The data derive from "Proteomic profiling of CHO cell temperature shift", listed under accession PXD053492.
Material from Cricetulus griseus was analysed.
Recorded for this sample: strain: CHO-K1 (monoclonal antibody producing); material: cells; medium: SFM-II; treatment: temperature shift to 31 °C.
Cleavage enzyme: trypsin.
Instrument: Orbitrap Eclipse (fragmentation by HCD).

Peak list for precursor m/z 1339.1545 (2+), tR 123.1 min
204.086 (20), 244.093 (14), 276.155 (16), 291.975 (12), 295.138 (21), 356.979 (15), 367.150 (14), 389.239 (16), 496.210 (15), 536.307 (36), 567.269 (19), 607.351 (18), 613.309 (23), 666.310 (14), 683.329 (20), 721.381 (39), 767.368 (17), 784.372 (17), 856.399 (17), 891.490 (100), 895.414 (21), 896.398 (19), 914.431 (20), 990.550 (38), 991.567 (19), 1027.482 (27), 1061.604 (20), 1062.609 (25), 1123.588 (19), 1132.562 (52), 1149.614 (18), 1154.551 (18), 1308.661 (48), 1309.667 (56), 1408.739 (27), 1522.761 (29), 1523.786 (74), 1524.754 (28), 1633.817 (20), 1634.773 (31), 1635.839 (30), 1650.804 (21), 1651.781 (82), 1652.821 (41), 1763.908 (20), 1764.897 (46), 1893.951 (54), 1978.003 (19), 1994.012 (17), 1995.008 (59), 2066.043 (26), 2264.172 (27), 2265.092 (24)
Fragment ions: 276.155 y2 +EK, 389.239 y3 +L, 536.307 y4 +F, 607.351 y5 +A, 721.381 y6 +N, 891.490 y8 +GL, 990.550 y9 +V, 1061.604 y10 +A, 1308.661 y12 +C(+57.02)S, 1522.761 y14 +DV, 1651.781 y15 +Q(+0.98), 1764.897 y16 +I, 1893.951 y17 +E, 1995.008 y18 +T, 2066.043 y19 +A, 1132.562 y21^2 +PT, 683.329 b7, 784.372 b8 +T, 1633.817 y15-H2O, 1634.773 y15-NH3, 666.310 b7-NH3, 767.368 b8-NH3, 895.414 b9-H2O, 896.398 b9-NH3, 244.093 internal EN, 1062.609 y10 isotope, 1309.667 y12 isotope
First choice: AVENPTATEIQ(+0.98)DVC(+57.02)SAVGLNAFLEK, probability 0.70; or AVENPTATEIQDVC(+57.02)SAVGLNAFLEK isolated at M+1, probability 0.20